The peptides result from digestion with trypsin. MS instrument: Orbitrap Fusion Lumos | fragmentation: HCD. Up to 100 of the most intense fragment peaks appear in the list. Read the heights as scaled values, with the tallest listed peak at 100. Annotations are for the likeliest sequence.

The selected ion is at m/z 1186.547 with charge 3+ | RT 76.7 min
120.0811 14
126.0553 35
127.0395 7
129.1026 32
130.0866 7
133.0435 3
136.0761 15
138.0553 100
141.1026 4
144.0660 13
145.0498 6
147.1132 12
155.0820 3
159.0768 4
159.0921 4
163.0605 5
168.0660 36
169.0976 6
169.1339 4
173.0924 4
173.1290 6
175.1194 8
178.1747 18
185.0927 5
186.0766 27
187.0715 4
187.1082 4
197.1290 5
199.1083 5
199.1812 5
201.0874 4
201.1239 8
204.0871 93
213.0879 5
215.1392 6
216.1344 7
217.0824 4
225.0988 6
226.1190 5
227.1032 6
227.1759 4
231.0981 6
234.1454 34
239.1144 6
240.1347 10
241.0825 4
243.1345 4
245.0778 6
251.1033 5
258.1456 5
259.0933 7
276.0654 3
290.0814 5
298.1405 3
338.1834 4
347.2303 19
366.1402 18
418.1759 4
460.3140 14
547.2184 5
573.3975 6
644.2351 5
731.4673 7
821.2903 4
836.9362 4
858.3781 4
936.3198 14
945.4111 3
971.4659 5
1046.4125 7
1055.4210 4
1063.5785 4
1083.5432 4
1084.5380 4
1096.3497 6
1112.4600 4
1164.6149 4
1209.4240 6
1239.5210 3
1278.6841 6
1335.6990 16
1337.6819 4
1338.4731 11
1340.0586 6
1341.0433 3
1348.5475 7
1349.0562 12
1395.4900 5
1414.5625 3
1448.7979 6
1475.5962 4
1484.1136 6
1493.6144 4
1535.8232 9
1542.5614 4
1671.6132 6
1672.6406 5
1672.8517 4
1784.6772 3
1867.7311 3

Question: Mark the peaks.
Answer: 234.1454 (y2) | 129.1026 (y1-H2O) | 347.2303 (y3) | 1335.6990 (y15) | 120.0811 (Imm-F) | 936.3198 (b7) | 460.3140 (y4) | 1349.0562 (b25 2+ iso1) | 147.1132 (y1) | 1338.4731 (b10) | 240.1347 (b2-H2O) | 1535.8232 (y17) | 216.1344 (y2-H2O) | 1046.4125 (b17-H2O 2+) | 130.0866 (y1-NH3) | 731.4673 (y7) | 1348.5475 (b25 2+) | 1278.6841 (y14) | 1209.4240 (b9) | 1096.3497 (b8) | 1340.0586 (b25-NH3 2+) | 1671.6132 (b13) | 573.3975 (y5) | 1448.7979 (y16) | 1484.1136 (b28-H2O 2+) | 547.2184 (b4) | 1395.4900 (b11) | 258.1456 (b2) | 644.2351 (b5-NH3) | 1063.5785 (y11) | 338.1834 (internal HSL) | 418.1759 (b3) | 836.9362 (y18 2+) | 1542.5614 (b12) | 821.2903 (b6) | 1672.8517 (y18) | 1055.4210 (b17 2+) | 1164.6149 (y12) | 1867.7311 (b15-H2O) | 1784.6772 (b14) | 133.0435 (Imm-C(cam)) | 1239.5210 (b22-NH3 2+)

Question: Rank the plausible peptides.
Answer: KEC[Carbamidomethyl]ENC[Carbamidomethyl]DC[Carbamidomethyl]LQ[Deamidated]GFQ[Deamidated]LTHSLGGGTGSGMGTLLISK
Confidence in the match: 98%

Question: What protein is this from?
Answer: Tubulin beta-4 chain (P09652, Gallus gallus), residues 122 to 154; the same sequence is also encoded elsewhere (other genes: 4).

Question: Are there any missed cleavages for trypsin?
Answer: Yes; the enzyme missed 1, after K1.

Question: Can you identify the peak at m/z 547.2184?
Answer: m/z 547.2184 is identified as b4, representing the first 4 residues (KECE), charge 1+.

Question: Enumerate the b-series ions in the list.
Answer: b2, b3, b4, b6, b7, b8, b9, b10, b11, b12, b13, b14, b17 and b25.